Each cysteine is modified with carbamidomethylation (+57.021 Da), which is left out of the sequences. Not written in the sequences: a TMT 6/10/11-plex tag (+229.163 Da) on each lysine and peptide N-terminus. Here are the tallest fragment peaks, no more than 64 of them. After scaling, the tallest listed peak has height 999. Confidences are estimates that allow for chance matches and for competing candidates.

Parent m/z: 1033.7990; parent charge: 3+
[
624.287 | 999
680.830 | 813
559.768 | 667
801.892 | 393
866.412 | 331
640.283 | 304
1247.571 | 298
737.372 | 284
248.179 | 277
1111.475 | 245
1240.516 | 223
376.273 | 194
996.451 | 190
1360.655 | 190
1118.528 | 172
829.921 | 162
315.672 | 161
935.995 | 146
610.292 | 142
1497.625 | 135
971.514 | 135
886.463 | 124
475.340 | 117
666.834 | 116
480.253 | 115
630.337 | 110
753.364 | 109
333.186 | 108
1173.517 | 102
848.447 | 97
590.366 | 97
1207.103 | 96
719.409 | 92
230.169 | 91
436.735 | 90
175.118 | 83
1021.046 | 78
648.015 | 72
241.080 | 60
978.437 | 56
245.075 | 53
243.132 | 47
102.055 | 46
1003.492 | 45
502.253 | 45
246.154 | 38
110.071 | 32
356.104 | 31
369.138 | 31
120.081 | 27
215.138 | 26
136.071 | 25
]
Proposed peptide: REDIEMDEIIEEQEDENICFSAR
Chance of being right: 99%
Runners-up: none close
PTMs: only the fixed ones | Observed mass: 3098.375 Da | Stretches of unproven order: R1-D3, I4-E5, E16-N17
Assigned peaks: E immonium (102.055), F immonium (120.081), y1 (175.118), internal-IE-28 (215.138), whole tag (230.169), internal-IE (243.132), internal-ED (245.075), y2 (246.154), b3^2 (315.672), y3 (333.186), b5^2 (436.735), y4 (480.253), b6^2 (502.253), b7^2 (559.768), b8^2 (624.287), b3 (630.337), y5 (640.283), b9^2 (680.830), b10^2 (737.372), y6 (753.364), b11^2 (801.892), b12^2 (866.412), y8-18 (978.437), y8 (996.451), b6 (1003.492), y9 (1111.475), b7 (1118.528), y10 (1240.516), b8 (1247.571), b9 (1360.655), y12 (1497.625)

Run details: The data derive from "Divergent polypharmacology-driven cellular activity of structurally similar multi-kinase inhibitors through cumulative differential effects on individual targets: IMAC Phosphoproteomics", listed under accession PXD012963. Sample species: Homo sapiens. Digestion: trypsin. Measurements were performed with Q Exactive as the instrument.